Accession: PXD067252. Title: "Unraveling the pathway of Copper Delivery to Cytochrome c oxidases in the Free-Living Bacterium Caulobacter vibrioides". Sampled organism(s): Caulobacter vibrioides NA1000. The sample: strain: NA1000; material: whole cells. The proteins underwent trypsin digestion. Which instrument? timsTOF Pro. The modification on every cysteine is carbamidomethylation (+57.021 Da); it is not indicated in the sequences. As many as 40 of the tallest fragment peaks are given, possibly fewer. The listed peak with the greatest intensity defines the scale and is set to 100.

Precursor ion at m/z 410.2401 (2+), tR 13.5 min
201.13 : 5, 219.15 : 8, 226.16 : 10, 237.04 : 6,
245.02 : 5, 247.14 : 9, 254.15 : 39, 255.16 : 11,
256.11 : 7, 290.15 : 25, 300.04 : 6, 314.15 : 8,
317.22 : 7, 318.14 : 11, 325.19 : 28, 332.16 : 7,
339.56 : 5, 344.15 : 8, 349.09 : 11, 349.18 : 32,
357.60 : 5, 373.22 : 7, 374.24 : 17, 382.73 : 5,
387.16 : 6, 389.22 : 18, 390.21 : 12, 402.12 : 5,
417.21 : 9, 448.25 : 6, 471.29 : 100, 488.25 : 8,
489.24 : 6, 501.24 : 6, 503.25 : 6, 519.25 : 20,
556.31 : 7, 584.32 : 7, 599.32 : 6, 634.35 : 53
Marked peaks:
- y3, 317.22
- y4, 374.24
- y5, 471.29
- y6, 634.35
- b3, 349.18
- b5, 503.25
- y7-NH3^2+, 373.22
- b3-NH3, 332.16
- b6-H2O, 584.32
- internal PGV, 254.15
- internal YPG, 318.14
- internal PGVA, 325.19
- internal KYP, 389.22
- internal YPGV, 417.21
Candidates:
#1 GKYPGVAK: near certain
Chemical formula: C38H62N10O10; Precursor mass error: +0.7 ppm; Protein: Cytochrome bd-type quinol oxidase, subunit 1 cydA (cydA, A0A0H3C6B6); Organism: Caulobacter vibrioides; Measured neutral mass: 818.466 Da; Residues the ladder does not order: G1-K2, V6-K8